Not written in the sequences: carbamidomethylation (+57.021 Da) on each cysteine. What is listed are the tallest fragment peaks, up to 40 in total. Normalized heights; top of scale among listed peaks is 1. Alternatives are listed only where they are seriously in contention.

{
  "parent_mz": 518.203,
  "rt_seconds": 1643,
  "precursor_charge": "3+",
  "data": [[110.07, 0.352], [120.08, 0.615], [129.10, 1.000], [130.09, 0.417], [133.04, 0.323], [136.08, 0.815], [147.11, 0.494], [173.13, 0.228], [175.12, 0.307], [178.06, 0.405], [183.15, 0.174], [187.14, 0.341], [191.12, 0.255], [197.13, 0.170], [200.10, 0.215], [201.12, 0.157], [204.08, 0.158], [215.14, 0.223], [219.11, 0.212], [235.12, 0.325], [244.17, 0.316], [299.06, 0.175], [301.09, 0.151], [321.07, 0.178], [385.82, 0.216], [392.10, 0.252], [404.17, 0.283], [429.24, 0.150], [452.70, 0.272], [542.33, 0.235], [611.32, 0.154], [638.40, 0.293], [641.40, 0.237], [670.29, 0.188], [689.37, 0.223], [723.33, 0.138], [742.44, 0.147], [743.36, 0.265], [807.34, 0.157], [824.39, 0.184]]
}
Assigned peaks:
110.07 → imm H
129.10 → y1-H2O
130.09 → y1-NH3
133.04 → a1
136.08 → imm Y
147.11 → y1
201.12 → y2-NH3
321.07 → b2
392.10 → b3
404.17 → y6++
452.70 → y7++
670.29 → y5
807.34 → y6
Peptide call: CCAAADPHECYAK
Reliability: 0.99
Modifications: only the fixed ones | Chemical formula: C62H93N19O22S3 | Share of listed intensity explained: 43% | Bond coverage: 6 of 12 | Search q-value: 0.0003 | Protein: Albumin (ALB, P02768) | Position in protein: 384-396 | Organism: Homo sapiens | Precursor neutral mass: 1551.587 Da

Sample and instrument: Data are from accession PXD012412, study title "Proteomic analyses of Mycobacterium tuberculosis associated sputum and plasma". Species in the dataset: Mycobacterium tuberculosis and Homo sapiens. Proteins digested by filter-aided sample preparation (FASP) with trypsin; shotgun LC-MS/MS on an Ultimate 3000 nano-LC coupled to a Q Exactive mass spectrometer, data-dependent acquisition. Conditions of this sample: extract: FASP tryptic digest. Proteins were digested with trypsin. Setup: Q Exactive, HCD.